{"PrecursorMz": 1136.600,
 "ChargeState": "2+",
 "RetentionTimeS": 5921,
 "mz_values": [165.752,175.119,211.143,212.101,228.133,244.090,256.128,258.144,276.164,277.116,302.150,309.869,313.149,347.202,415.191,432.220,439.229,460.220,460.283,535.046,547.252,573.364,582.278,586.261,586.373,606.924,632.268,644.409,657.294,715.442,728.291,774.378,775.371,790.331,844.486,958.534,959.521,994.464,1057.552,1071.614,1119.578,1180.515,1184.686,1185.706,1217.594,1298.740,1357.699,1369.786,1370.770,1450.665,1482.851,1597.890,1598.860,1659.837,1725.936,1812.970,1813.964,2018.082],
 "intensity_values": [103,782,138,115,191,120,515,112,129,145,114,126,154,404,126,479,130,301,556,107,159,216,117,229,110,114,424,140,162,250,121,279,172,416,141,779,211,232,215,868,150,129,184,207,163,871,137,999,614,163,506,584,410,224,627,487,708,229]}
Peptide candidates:
  [Carbamidomethyl]-TPGFSGADLANLLNEAAILATR (80%)
Neutral mass: 2271.185 Da
Fragment annotation: 175.119 -> y1, 228.133 -> a2, 244.090 -> internal NE, 256.128 -> b2, 276.164 -> y2, 302.150 -> internal PGF, 313.149 -> b3, 347.202 -> y3, 432.220 -> a4, 460.220 -> b4, 460.283 -> y4, 547.252 -> b5, 573.364 -> y5, 586.261 -> b6-H2O, 644.409 -> y6, 657.294 -> b7-H2O, 715.442 -> y7, 790.331 -> b8, 844.486 -> y8, 958.534 -> y9, 1057.552 -> y21^2, 1071.614 -> y10, 1184.686 -> y11, 1298.740 -> y12, 1369.786 -> y13, 1482.851 -> y14, 1597.890 -> y15, 1725.936 -> y17, 1812.970 -> y18, 1813.964 -> y18 iso1

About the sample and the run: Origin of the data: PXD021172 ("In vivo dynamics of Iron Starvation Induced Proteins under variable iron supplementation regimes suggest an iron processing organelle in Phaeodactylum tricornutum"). Organism of origin: Phaeodactylum tricornutum. Experimental condition: material: cells. Protease for the digest: trypsin. The spectra were recorded on Q Exactive Plus.